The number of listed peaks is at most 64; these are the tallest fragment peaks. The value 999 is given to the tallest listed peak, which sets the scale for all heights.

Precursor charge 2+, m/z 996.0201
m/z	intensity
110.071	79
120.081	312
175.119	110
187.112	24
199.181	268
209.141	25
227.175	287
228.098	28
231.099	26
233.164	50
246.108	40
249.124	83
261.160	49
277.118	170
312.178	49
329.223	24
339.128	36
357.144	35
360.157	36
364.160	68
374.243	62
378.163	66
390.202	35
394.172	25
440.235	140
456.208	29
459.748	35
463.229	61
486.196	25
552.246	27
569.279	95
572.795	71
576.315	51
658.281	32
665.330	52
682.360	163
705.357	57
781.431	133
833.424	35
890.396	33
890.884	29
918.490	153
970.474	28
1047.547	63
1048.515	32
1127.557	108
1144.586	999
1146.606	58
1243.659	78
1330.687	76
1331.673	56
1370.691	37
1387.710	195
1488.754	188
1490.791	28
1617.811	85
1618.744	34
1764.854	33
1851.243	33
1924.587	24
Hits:
1. LLFETGSVPEHVIEQHR - high, 99%
Modified residues: none | Calculated mass: 1990.0272 Da | Error: -0.8 ppm
Interpreted peaks:
110.071 immonium H
120.081 immonium F
175.119 y1
199.181 a2
227.175 b2
228.098 int. TGS-H2O
231.099 int. ET
233.164 int. LF-CO
246.108 int. TGS
249.124 int. FE-CO
261.160 int. LF
277.118 int. FE
312.178 y2
360.157 int. FET-H2O
364.160 int. PEH
374.243 b3
378.163 int. FET
390.202 int. LFE
440.235 y3
463.229 int. VPEH
552.246 y4-NH3
569.279 y4
572.795 y9(2+)
576.315 int. PEHVI
665.330 y5-NH3
682.360 y5
705.357 int. PEHVIE
781.431 y6
918.490 y7
1127.557 y9-NH3
1144.586 y9
1243.659 y10
1330.687 y11
1370.691 y12-NH3
1387.710 y12
1488.754 y13
1617.811 y14
1764.854 y15

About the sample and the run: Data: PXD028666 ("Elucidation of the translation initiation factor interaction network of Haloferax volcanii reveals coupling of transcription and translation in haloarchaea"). The sample was sourced from Haloferax volcanii. Experimental condition: material: cytoplasmic extract, nickel affinity eluate; extract: His6-tag co-affinity isolation, tryptic digest. The protease used was trypsin. Fragmentation: HCD; instrument: LTQ Orbitrap Velos.